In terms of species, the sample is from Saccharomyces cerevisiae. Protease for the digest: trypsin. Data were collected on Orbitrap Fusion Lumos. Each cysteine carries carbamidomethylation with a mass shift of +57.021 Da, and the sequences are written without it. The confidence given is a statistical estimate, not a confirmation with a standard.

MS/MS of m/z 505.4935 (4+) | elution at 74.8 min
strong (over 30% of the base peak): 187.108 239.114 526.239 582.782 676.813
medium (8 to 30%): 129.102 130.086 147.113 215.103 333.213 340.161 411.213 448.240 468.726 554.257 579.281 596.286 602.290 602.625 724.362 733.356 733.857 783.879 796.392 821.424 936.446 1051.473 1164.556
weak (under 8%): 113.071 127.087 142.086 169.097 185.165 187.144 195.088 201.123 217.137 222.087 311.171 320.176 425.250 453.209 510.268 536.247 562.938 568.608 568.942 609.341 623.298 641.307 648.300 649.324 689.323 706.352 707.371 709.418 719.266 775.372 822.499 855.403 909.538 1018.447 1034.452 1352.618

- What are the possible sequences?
  DVTHTLGMLDDNKMDSVK - 99%

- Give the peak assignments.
  147.113,y1+ +K
333.213,y3+ +SV
448.240,y4+ +D
579.281,y5+ +M
707.371,y6+ +K
821.424,y7+ +N
411.213,y7++
936.446,y8+ +D
468.726,y8++
1051.473,y9+ +D
526.239,y9++
1164.556,y10+ +L
582.782,y10++
648.300,y11++ +M
1352.618,y12+ +G
676.813,y12++
733.356,y13++ +L
783.879,y14++ +T
568.608,y15+++ +H
602.290,y16+++ +T
215.103,b2+ +DV
453.209,b4+ +TH
554.257,b5+ +T
724.362,b7+ +LG
855.403,b8+ +M
129.102,y1-H2O+
130.086,y1-NH3+
1034.452,y9-NH3+
775.372,y14-NH3++
536.247,b5-H2O+
649.324,b6-H2O+
706.352,b7-H2O+
187.108,a2+
201.123,int. VT
239.114,int. TH
340.161,int. THT
568.942,y15+++ 13C
602.625,y16+++ 13C
733.857,y13++ 13C

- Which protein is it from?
  Structural maintenance of chromosomes protein 4 (SMC4, Q12267), residues 1121 to 1138.